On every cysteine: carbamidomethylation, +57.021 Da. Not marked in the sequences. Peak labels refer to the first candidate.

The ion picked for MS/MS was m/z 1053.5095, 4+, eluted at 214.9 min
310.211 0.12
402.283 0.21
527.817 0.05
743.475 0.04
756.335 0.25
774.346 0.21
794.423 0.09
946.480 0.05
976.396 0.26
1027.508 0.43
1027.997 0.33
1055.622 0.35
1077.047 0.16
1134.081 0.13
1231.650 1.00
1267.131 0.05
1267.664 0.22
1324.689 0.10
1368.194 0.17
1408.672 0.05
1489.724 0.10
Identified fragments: 402.283 y3 +VRK, 743.475 y6 +IID, 527.817 y9^2 +PDV, 794.423 y14^2, 1027.508 y18^2, 1077.047 y19^2 +V, 1231.650 y22^2 +PVL, 774.346 b7, 756.335 b7-H2O, 310.211 internal PVL
Top candidate: EISLDDTPTDFGGESNAPVLVYDTSGPYTDPDVIIDVRK
Conf.: 0.60
Also possible: other, probability 0.40
Precursor neutral mass: 4210.009 Da

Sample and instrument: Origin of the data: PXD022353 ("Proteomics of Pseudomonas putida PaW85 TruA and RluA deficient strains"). Sampled organism(s): Pseudomonas putida KT2440. Recorded for this sample: strain: PaW85 (KT2440 isogenic); material: whole cells; genotype: truA deletion; medium: M9 glucose + casamino acids; time: mid-log phase. Peptides were generated by digestion with trypsin. Acquisition was done on LTQ Orbitrap XL.